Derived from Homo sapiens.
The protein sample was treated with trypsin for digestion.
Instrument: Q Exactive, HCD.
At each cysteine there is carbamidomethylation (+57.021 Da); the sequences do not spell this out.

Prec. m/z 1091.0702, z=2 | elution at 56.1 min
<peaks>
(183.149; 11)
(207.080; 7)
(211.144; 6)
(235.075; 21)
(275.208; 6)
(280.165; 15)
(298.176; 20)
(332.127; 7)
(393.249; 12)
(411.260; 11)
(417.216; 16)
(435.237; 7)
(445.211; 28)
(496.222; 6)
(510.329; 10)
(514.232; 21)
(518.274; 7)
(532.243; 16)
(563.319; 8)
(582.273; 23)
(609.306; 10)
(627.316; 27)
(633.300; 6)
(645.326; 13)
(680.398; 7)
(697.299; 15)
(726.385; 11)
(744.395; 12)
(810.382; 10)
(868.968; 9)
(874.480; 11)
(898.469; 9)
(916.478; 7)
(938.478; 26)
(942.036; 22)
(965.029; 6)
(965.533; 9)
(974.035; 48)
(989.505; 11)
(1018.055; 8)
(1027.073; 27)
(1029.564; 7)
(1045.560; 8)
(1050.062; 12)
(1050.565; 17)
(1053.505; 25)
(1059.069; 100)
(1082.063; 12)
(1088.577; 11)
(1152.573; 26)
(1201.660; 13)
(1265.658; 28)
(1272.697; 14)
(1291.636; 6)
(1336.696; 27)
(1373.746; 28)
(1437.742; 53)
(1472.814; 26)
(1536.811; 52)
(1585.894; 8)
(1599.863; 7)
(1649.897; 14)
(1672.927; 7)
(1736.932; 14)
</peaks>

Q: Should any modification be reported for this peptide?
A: Yes. Present: oxidation on M1 and oxidation on M16.

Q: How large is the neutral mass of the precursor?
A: It comes to 2180.126 Da, via (m/z − 1.00728) × 2.

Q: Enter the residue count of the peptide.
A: 19 residues in total.

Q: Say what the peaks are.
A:
| m/z | ion |
|---|---|
| 275.208 | y2 |
| 435.237 | y3 |
| 582.273 | y4 |
| 697.299 | y5 |
| 810.382 | y6 |
| 938.478 | y7 |
| 1053.505 | y8 |
| 1152.573 | y9 |
| 1265.658 | y10 |
| 1336.696 | y11 |
| 1437.742 | y12 |
| 1536.811 | y13 |
| 1649.897 | y14 |
| 1736.932 | y15 |
| 868.968 | y15(2+) |
| 974.035 | y17(2+) |
| 235.075 | b2 |
| 332.127 | b3 |
| 445.211 | b4 |
| 532.243 | b5 |
| 645.326 | b6 |
| 744.395 | b7 |
| 916.478 | b9 |
| 1029.564 | b10 |
| 1599.863 | b15 |
| 518.274 | y4-CH4SO |
| 633.300 | y5-CH4SO |
| 874.480 | y7-CH4SO |
| 989.505 | y8-CH4SO |
| 1088.577 | y9-CH4SO |
| 1201.660 | y10-CH4SO |
| 1272.697 | y11-CH4SO |
| 1373.746 | y12-CH4SO |
| 1472.814 | y13-CH4SO |
| 1585.894 | y14-CH4SO |
| 1672.927 | y15-CH4SO |
| 942.036 | y17-CH4SO(2+) |
| 965.029 | y17-H2O(2+) |
| 514.232 | b5-H2O |
| 627.316 | b6-H2O |
| 680.398 | b7-CH4SO |
| 726.385 | b7-H2O |
| 898.469 | b9-H2O |
| 207.080 | a2 |
| 417.216 | a4 |
| 1059.069 | precursor-CH4SO(2+) |
| 1082.063 | precursor-H2O(2+) |
| 183.149 | int(PL-CO) |
| 211.144 | int(PL) |
| 280.165 | int(SPL-H2O) |
| 298.176 | int(SPL) |
| 411.260 | int(PLSI) |
| 510.329 | int(PLSIV) |
| 965.533 | y17-H2O(2+) 13C |

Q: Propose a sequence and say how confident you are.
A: M[+15.9949]SPLSIVTALVDKIDM[+15.9949]CKK
Chance of being right: 99%
Not ruled out: none in contention

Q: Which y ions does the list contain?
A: y2, y3, y4, y5, y6, y7, y8, y9, y10, y11, y12, y13, y14, y15 and y17.

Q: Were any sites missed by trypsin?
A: 2, on the C-terminal side of K13 and K18.